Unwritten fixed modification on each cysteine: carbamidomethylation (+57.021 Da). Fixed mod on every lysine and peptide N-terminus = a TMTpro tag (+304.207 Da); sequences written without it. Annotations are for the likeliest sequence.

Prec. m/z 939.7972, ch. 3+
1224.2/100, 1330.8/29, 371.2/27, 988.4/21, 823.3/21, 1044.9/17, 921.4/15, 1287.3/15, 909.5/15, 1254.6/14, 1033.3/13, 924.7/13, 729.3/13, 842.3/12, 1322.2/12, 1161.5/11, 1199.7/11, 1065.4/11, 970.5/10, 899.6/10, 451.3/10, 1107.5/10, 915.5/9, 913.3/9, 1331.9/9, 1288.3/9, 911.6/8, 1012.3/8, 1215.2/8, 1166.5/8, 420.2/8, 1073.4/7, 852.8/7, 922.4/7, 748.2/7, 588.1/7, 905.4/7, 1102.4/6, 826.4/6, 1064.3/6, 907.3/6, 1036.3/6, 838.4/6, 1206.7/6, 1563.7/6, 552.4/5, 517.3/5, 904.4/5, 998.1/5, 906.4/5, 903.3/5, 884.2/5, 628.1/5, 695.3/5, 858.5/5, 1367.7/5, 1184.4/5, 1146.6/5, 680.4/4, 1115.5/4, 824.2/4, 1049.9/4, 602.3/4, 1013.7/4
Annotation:
| m/z | ion |
|---|---|
| 371.2 | y3 +PVR |
| 729.3 | y6 +GWD |
| 842.3 | y7 +L |
| 970.5 | y8 +Q |
| 1107.5 | y9 +H |
| 1254.6 | y10 +F |
| 1367.7 | y11 +I |
| 998.1 | y16(2+) |
| 1206.7 | y19(2+) +CEQ |
| 695.3 | b3 +TCE |
| 823.3 | b4 +Q |
| 1033.3 | b6 +PL |
| 1161.5 | b7 +Q |
| 1563.7 | b10 +CEI |
| 924.7 | b12(2+) +FH |
| 988.4 | b13(2+) +Q |
| 1044.9 | b14(2+) +L |
| 1073.4 | b15(2+) +G |
| 1166.5 | b16(2+) +W |
| 1224.2 | b17(2+) +D |
| 1322.2 | b19(2+) +PV |
| 903.3 | b5-17 |
| 915.5 | b12-18(2+) |
| 1215.2 | b17-18(2+) |
| 824.2 | b4 13C |
Interpretation: TCEQPLQCEIFHQLGWDPVR (very strong, 99%)
Chemical formula: C118[13C]7H190N32[15N]2O36S2
Monoisotopic mass: 2816.3699 Da
Intensity explained: 54%
Bonds covered: 15 of 19
Protein match: Unconventional myosin-XVIIIb (MYO18B, Q8IUG5)
Residues: 1076-1095
Order not shown by the fragments: C2-E3, P5-L6, C8-E9, P18-V19

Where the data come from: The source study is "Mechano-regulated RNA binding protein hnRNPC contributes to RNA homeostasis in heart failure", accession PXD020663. Taxonomy: Homo sapiens. Enzyme: trypsin. The mass spectrometer used was Orbitrap Fusion Lumos, with CID as the fragmentation method. Fragment m/z values are accurate only to about 0.5.